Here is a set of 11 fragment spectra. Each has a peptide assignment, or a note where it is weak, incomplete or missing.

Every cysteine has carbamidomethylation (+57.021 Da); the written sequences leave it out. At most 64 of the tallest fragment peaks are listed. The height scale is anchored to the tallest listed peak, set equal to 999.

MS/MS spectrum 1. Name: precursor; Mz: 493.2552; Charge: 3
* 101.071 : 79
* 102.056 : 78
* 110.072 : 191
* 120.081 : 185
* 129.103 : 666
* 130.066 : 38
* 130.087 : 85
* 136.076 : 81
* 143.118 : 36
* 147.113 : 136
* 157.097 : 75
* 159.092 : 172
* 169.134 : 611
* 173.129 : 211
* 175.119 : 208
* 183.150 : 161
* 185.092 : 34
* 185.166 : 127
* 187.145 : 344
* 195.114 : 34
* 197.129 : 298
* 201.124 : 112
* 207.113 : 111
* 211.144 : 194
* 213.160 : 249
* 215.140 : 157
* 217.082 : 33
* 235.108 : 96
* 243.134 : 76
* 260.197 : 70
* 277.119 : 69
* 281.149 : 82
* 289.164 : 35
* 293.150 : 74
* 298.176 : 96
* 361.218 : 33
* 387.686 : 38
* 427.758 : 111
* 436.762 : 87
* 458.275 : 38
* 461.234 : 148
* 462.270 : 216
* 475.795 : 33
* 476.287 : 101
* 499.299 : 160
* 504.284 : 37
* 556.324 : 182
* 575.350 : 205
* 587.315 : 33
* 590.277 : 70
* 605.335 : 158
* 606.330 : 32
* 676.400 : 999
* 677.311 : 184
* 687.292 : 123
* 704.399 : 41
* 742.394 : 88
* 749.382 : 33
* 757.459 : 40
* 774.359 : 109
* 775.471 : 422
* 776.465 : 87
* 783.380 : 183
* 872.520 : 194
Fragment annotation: {"101.071": "imm. Q", "102.056": "imm. E", "120.081": "imm. F", "129.103": "y1-H2O", "130.066": "y2-NH3^2+", "130.087": "y1-NH3", "147.113": "y1", "173.129": "a2", "201.124": "b2", "387.686": "y7^2+", "458.275": "b4-H2O", "461.234": "y4", "476.287": "b4", "587.315": "b5-H2O", "590.277": "y5", "605.335": "b5", "676.400": "a6", "677.311": "y6", "704.399": "b6", "774.359": "y7"}
Proposed peptides:
1) SLKFEVPSEGQEK	99%
Species: Neurospora crassa | Precursor neutral mass: 1476.744 Da

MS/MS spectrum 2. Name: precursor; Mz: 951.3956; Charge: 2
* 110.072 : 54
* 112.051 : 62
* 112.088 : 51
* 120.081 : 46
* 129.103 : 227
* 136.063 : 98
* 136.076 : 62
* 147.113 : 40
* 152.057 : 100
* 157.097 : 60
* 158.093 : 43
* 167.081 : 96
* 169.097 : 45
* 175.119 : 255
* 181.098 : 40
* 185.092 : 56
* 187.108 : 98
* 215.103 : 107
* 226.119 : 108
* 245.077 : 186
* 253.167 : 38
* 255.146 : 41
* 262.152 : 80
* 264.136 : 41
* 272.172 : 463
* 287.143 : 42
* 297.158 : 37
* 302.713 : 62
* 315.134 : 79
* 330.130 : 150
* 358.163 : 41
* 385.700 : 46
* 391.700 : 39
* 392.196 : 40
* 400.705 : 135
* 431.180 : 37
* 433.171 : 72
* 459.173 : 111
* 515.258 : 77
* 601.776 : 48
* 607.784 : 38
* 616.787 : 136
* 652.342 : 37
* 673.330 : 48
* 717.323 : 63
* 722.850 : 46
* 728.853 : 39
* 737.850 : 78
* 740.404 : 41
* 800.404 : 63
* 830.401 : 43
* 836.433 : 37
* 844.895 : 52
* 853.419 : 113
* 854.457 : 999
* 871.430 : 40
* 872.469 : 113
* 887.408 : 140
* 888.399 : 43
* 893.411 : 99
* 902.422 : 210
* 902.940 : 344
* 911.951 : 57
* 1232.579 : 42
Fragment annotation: {"112.088": "imm. R-NH3", "136.076": "imm. Y", "158.093": "y1-NH3", "175.119": "y1", "187.108": "a2", "215.103": "b2", "262.152": "y2", "330.130": "b3", "358.163": "int. DEL", "431.180": "a4", "433.171": "int. PYGD", "459.173": "b4", "515.258": "y5-H3PO4", "616.787": "y11-H3PO4^2+", "673.330": "y12-H3PO4^2+", "737.850": "y13-H3PO4^2+", "800.404": "y7-H3PO4", "844.895": "y15-H3PO4^2+"}
Proposed peptides:
1) DVDELPYGDERPSS[Phospho]SR	50%
2) DVDELPYGDERPS[Phospho]SSR	40%
3) DVDELPYGDERPSSS[Phospho]R	10%
Same sequence; the site is what is uncertain.
Species: Neurospora crassa | Precursor neutral mass: 1900.777 Da

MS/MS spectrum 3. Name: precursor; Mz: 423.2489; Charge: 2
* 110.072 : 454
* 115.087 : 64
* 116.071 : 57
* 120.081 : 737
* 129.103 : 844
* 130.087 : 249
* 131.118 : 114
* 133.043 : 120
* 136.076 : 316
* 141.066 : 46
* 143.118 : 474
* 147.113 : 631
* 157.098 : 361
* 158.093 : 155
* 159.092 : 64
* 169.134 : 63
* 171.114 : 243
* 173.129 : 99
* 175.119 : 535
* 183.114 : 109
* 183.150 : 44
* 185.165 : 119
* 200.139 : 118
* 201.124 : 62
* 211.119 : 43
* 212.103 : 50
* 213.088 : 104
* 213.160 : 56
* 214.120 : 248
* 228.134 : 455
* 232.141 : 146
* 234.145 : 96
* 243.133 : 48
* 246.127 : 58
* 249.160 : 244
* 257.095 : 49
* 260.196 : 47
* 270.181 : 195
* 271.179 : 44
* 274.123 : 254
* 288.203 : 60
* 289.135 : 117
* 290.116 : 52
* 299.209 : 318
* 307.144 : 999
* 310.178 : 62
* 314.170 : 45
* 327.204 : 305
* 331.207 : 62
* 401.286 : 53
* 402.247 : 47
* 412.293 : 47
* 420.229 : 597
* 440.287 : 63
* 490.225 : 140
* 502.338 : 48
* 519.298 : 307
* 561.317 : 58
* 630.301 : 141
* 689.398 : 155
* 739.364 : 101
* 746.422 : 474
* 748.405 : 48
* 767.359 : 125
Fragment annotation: {"129.103": "a2", "130.087": "y1-NH3", "133.043": "imm. C(cam)", "143.118": "int. GL-CO", "147.113": "y1", "157.098": "b2", "171.114": "int. GL", "185.165": "int. LV-CO", "213.160": "int. LV", "214.120": "b3", "228.134": "int. GGL", "246.127": "int. LC-CO", "270.181": "int. GLV", "274.123": "int. LC", "289.135": "y2-H2O", "290.116": "y2-NH3", "299.209": "a4", "307.144": "y2", "327.204": "b4", "420.229": "y3", "519.298": "y4", "689.398": "y6", "746.422": "y7"}
Proposed peptides:
1) VGGLVLCK	99%
Species: Neurospora crassa | Precursor neutral mass: 844.483 Da

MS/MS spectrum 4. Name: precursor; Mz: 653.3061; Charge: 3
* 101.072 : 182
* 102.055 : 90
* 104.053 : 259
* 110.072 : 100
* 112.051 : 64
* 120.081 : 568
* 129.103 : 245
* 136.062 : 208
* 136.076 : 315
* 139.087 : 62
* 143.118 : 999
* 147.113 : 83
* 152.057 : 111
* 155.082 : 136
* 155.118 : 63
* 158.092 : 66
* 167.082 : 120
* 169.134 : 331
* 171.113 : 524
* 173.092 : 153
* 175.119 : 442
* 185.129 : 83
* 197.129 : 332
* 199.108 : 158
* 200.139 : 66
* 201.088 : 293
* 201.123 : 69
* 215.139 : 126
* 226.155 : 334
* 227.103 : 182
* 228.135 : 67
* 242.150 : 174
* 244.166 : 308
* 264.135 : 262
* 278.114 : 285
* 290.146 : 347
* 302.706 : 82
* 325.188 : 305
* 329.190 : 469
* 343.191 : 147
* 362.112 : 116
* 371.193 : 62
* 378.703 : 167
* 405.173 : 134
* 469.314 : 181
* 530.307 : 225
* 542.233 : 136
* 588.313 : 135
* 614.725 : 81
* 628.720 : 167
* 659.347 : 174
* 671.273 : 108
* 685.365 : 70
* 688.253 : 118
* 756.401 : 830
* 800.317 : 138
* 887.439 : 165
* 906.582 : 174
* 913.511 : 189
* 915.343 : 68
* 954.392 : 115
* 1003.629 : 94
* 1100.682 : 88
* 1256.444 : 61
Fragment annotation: {"101.072": "imm. Q", "102.055": "imm. E", "104.053": "imm. M", "136.076": "imm. Y", "158.092": "y1-NH3", "171.113": "a2", "175.119": "y1", "199.108": "b2", "378.703": "y6^2+", "530.307": "y4", "659.347": "y5", "756.401": "y6", "800.317": "b7", "887.439": "y7", "954.392": "b9-H2O"}
Proposed peptides:
1) TPSLTGY[Phospho]ATVMPEVQQR	55%
2) TPS[Phospho]LTGYATVMPEVQQR	20%
3) TPSLT[Phospho]GYATVMPEVQQR	10%
4) something else	15%
Same sequence; the site is what is uncertain.
Species: Neurospora crassa | Precursor neutral mass: 1956.896 Da

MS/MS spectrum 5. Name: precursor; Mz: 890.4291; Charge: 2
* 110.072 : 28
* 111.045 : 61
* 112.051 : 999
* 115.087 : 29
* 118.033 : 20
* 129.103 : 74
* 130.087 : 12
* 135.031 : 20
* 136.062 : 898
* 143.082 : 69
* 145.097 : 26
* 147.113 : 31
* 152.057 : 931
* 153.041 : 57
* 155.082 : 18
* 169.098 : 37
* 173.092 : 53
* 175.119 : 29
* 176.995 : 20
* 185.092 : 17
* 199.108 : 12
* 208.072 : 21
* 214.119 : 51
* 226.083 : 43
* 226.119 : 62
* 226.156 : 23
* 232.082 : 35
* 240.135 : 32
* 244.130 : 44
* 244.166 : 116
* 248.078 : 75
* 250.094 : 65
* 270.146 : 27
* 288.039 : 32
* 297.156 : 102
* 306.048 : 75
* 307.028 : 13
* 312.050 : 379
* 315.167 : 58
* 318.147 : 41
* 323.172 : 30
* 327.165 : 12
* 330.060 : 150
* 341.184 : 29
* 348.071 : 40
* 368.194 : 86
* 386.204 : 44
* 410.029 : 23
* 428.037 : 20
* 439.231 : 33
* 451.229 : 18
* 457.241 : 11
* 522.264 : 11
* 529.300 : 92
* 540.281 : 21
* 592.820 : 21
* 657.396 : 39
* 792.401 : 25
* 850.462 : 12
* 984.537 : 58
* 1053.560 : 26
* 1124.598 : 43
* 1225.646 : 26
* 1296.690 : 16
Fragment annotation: {"115.087": "a2", "129.103": "y1-H2O", "130.087": "y1-NH3", "143.082": "b2", "147.113": "y1", "214.119": "b3", "226.156": "y2-H2O", "244.166": "y2", "297.156": "b4-H2O", "315.167": "b4", "368.194": "b5-H2O", "386.204": "b5", "439.231": "b6-H2O", "457.241": "b6", "529.300": "y5", "540.281": "b7-H2O", "657.396": "y6", "984.537": "y9", "1053.560": "y10-H3PO4", "1124.598": "y11-H3PO4", "1225.646": "y12-H3PO4", "1296.690": "y13-H3PO4"}
Proposed peptides:
1) AAATAATAS[Phospho]PTEKPSTPK	85%
2) AAATAAT[Phospho]ASPTEKPSTPK	10%
Same sequence; the site is what is uncertain.
Species: Neurospora crassa | Precursor neutral mass: 1778.844 Da

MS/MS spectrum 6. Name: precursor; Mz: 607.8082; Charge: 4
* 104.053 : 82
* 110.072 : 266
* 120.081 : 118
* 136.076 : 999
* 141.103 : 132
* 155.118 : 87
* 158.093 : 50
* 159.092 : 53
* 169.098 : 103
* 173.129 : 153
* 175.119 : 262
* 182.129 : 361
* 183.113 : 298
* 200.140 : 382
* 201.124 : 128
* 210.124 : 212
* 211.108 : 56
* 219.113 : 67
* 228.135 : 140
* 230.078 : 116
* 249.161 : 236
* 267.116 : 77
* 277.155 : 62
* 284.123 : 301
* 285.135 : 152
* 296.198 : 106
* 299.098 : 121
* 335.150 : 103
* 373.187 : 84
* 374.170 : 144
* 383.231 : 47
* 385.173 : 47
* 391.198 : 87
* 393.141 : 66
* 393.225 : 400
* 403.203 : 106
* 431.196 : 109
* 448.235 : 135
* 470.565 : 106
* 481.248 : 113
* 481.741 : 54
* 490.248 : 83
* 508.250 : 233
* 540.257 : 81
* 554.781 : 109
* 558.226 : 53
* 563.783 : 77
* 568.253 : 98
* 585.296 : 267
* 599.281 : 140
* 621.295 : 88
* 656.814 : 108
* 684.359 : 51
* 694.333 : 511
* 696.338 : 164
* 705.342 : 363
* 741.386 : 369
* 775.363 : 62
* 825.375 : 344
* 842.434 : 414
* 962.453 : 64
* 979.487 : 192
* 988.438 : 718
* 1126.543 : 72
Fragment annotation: {"110.072": "imm. H", "120.081": "imm. F", "136.076": "imm. Y", "141.103": "int. PA-CO", "158.093": "y1-NH3", "169.098": "int. PA", "173.129": "int. SL-CO", "175.119": "y1", "183.113": "int. SL-H2O", "201.124": "int. SL", "230.078": "int. ND", "249.161": "a2", "277.155": "b2", "284.123": "int. PAD", "285.135": "int. FH", "335.150": "y2", "373.187": "b3-H2O", "374.170": "b3-NH3", "391.198": "b3", "393.141": "int. YND", "431.196": "int. PADF", "448.235": "y3", "470.565": "y12^3+", "481.248": "y8-H2O^2+", "481.741": "y8-NH3^2+", "490.248": "y8^2+", "554.781": "y9-H2O^2+", "563.783": "y9^2+", "568.253": "int. PADFH", "585.296": "y4", "621.295": "y10^2+", "656.814": "y11^2+", "684.359": "y5", "696.338": "y12-H2O^2+", "705.342": "y12^2+", "741.386": "y6", "775.363": "b7-H2O", "842.434": "y7", "962.453": "y8-NH3", "979.487": "y8", "1126.543": "y9"}
Proposed peptides:
1) LYNDSLSLLPADFHTGVHLCR	99%
Species: Neurospora crassa | Precursor neutral mass: 2427.204 Da

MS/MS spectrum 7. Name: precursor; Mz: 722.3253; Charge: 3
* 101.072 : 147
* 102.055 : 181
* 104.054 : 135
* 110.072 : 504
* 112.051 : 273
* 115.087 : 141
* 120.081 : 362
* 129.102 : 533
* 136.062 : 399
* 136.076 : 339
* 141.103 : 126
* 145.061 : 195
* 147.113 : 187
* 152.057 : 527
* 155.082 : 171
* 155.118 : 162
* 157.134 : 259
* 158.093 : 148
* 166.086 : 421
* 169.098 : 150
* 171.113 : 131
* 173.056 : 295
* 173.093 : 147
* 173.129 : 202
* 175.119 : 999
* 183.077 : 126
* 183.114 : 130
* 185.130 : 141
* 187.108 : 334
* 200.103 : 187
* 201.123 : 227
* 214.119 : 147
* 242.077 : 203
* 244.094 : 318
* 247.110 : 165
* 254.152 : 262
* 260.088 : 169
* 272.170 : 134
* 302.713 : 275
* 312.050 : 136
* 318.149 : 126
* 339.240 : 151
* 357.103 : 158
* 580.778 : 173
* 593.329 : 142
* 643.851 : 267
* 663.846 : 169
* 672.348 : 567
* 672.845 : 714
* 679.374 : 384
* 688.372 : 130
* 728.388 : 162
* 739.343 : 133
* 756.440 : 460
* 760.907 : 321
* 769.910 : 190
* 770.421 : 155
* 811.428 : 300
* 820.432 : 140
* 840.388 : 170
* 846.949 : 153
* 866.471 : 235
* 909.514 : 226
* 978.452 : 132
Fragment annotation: {"120.081": "imm. F", "136.076": "imm. Y", "145.061": "a2", "158.093": "y1-NH3", "173.056": "b2", "175.119": "y1", "242.077": "b3-H2O", "260.088": "b3", "357.103": "b4-H2O", "593.329": "y12-H3PO4^2+", "643.851": "y13-H3PO4^2+", "679.374": "y14-H3PO4^2+", "756.440": "y8", "760.907": "y15-H3PO4^2+", "811.428": "y16-H3PO4^2+", "846.949": "y17-H3PO4^2+"}
Proposed peptides:
1) DGSDATYATGRFS[Phospho]PTGVAGVR	98%
Species: Neurospora crassa | Precursor neutral mass: 2163.954 Da

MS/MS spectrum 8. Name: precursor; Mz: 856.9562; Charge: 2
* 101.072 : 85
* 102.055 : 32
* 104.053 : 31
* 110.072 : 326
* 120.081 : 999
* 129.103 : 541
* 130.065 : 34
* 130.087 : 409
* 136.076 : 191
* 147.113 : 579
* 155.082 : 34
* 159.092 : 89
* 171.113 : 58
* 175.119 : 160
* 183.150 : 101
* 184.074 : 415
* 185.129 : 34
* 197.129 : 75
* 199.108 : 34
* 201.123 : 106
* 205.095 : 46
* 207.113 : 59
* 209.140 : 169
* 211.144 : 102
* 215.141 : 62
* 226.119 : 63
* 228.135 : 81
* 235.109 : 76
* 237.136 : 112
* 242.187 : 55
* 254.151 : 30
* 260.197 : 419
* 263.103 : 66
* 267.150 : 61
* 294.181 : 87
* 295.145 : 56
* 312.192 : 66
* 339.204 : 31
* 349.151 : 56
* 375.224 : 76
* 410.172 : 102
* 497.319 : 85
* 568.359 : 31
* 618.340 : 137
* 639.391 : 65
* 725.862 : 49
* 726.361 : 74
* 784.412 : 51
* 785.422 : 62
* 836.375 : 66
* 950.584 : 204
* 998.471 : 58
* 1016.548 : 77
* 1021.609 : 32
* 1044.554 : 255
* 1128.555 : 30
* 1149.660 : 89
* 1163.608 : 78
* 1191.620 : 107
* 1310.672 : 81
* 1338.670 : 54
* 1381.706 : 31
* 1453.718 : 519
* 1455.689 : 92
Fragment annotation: {"102.055": "imm. E", "120.081": "imm. F", "129.103": "y1-H2O", "130.087": "y1-NH3", "147.113": "y1", "183.150": "int. PL-CO", "201.123": "int. LS", "207.113": "a2", "211.144": "int. PL", "228.135": "int. NL", "235.109": "b2", "242.187": "y2-H2O", "260.197": "y2", "263.103": "int. FD", "267.150": "int. FF-CO", "295.145": "int. FF", "349.151": "b3", "375.224": "y3", "410.172": "int. FFD", "618.340": "b5", "1016.548": "a9", "1044.554": "b9", "1191.620": "b10", "1338.670": "b11", "1453.718": "b12"}
Proposed peptides:
1) FSNLRPLSEFFDIK	99%
Species: Neurospora crassa | Precursor neutral mass: 1711.898 Da

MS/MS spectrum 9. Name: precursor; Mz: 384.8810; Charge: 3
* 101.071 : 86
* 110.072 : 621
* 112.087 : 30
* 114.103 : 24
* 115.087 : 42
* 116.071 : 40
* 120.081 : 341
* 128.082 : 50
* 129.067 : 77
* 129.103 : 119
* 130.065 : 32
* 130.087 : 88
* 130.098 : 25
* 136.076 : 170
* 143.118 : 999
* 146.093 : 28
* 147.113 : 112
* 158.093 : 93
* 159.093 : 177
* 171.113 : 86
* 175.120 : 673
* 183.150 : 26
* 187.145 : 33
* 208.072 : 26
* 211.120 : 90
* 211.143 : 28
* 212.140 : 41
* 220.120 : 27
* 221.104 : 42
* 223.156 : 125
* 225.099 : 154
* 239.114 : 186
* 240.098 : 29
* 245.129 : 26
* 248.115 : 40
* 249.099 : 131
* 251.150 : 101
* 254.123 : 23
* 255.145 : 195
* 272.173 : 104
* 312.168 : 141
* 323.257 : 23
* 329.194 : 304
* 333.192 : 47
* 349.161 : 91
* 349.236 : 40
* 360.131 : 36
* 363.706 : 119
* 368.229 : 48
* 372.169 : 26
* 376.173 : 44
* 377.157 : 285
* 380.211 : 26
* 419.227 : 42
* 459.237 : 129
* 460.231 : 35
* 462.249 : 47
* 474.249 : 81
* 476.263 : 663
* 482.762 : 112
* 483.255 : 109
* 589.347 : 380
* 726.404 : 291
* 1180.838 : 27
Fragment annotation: {"101.071": "imm. Q", "110.072": "imm. H", "112.087": "imm. R-NH3", "120.081": "imm. F", "143.118": "a2", "158.093": "y1-NH3", "171.113": "b2", "175.120": "y1", "223.156": "int. HI-CO", "251.150": "int. HI", "255.145": "y2-NH3", "272.173": "y2", "312.168": "y3-NH3", "329.194": "y3", "363.706": "y6^2+", "419.227": "y7-NH3^2+", "459.237": "y4-NH3", "476.263": "y4", "483.255": "y8-NH3^2+", "589.347": "y5", "726.404": "y6"}
Proposed peptides:
1) GLQQHIFGPR	99%
Species: Neurospora crassa | Precursor neutral mass: 1151.621 Da

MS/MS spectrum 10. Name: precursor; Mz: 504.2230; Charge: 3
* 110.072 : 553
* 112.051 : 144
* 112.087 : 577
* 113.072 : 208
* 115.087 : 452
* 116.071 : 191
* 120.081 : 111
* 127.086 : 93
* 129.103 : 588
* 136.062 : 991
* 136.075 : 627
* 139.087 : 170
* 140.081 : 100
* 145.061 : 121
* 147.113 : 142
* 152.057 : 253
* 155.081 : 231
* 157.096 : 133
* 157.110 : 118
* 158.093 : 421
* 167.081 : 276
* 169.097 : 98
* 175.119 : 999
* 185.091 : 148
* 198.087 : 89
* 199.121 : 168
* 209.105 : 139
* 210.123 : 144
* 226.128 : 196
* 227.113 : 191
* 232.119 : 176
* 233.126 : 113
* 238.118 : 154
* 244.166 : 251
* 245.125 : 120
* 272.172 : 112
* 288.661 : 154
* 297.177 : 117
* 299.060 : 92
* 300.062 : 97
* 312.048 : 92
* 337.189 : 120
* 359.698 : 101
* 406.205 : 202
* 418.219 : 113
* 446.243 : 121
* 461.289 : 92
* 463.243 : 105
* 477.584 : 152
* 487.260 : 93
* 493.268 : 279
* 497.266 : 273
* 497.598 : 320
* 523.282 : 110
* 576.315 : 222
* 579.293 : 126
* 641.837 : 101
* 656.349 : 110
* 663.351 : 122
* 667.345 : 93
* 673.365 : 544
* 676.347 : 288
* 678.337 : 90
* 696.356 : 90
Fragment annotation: {"129.103": "y1-H2O", "147.113": "y1", "244.166": "y2", "446.243": "y4"}
Proposed peptides:
1) KTGPAS[Phospho]PSGSDMAPK	35%
2) KTGPASPS[Phospho]GSDMAPK	15%
3) KTGPASPSGS[Phospho]DMAPK	5%
4) something else	45%
Same sequence; the site is what is uncertain.
Precursor neutral mass: 1509.647 Da

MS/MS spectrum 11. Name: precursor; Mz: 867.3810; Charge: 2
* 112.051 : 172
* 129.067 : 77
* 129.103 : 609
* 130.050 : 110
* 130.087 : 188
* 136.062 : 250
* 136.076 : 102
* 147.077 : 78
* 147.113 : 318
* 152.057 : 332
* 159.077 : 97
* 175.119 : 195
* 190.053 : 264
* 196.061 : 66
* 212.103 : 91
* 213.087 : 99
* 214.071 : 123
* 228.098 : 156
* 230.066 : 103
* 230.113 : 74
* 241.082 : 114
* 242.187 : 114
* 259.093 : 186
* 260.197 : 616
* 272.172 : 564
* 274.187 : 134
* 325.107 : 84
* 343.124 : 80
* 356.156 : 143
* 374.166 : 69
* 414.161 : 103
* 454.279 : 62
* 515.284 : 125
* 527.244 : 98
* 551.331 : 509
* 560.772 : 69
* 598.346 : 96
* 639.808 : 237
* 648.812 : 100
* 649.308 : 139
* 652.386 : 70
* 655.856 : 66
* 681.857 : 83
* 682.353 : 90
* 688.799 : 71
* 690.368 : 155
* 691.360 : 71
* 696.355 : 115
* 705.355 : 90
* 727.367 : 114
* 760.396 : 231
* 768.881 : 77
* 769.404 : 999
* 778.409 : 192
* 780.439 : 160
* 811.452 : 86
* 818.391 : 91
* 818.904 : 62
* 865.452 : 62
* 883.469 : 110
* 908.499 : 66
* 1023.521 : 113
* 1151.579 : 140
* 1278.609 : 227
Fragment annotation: {"129.103": "y1-H2O", "130.087": "y1-NH3", "147.113": "y1", "159.077": "b2", "228.098": "b3-H3PO4", "242.187": "y2-H2O", "260.197": "y2", "343.124": "b4-H3PO4", "414.161": "b5-H3PO4", "515.284": "y5-H3PO4", "527.244": "b6-H3PO4", "598.346": "y11-H3PO4^2+", "655.856": "y12-H3PO4^2+", "688.799": "b13-H3PO4^2+", "727.367": "y7-H3PO4", "811.452": "b8-H3PO4", "818.391": "precursor-H3PO4^2+", "883.469": "y8-H3PO4", "908.499": "b9-H3PO4", "1023.521": "b10-H3PO4"}
Proposed peptides:
1) TGS[Phospho]DALKRPDS[Phospho]ADLK	95%
Species: Neurospora crassa | Precursor neutral mass: 1732.747 Da

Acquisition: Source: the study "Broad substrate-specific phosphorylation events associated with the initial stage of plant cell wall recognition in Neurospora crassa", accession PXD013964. Source organism: Neurospora crassa. The peptides result from digestion with trypsin. MS used: Q Exactive.